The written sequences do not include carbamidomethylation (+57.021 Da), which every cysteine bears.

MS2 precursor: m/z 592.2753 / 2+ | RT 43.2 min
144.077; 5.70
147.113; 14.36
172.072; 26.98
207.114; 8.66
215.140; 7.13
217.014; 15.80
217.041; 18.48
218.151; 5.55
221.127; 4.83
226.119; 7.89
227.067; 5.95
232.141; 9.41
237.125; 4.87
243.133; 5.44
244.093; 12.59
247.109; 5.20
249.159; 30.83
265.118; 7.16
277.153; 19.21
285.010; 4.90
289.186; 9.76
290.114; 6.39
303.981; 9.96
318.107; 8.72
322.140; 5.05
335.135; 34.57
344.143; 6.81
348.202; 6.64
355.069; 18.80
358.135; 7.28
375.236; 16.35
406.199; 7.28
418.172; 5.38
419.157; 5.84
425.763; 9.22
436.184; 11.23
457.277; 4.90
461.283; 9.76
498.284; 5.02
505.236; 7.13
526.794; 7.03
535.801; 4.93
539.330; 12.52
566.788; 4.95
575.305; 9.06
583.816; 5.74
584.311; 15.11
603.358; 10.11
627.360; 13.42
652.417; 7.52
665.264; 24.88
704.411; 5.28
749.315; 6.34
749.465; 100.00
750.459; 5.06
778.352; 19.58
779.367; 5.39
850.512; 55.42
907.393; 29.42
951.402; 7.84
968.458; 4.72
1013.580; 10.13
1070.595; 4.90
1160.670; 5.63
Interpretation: YLEICSADGR [almost certain]
Chemical formula: C49H78N14O18S
Calculated mass: 1182.5339 Da
Error: +1.8 ppm
Share of listed intensity explained: 19%
Backbone bonds with an ion: 5 of 9
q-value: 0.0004
Protein: Alpha-1-syntrophin (SNTA1, Q0P5E6)
Matched peaks: 232.141 y2 | 249.159 a2 | 277.153 b2 | 406.199 b3 | 505.236 y5 | 665.264 y6 | 778.352 y7 | 907.393 y8
Another precursor seems to contribute: NGYTPLHIAAK, 2+, precursor 592.82. Ions: 147.113 y1 | 172.072 b2 | 218.151 y2 | 289.186 y3 | 335.135 b3 | 436.184 b4 | 539.330 y5 | 652.417 y6 | 749.465 y7 | 850.512 y8 | 1013.580 y9 | 1070.595 y10

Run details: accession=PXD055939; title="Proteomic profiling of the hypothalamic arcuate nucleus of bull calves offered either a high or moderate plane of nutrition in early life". Material from Bos taurus was analysed. The study asks how a high versus moderate plane of nutrition from 2 to 12 weeks of age affects the proteome of the hypothalamic arcuate nucleus in dairy bull calves, in the context of earlier reproductive development. Arcuate nucleus tissue was collected at 12 weeks of age from calves in both diet groups and analysed by label-free proteomics, alongside miRNA and mRNA sequencing. Digestion of the proteins employed trypsin. Instrument and fragmentation method: Q Exactive HF, HCD.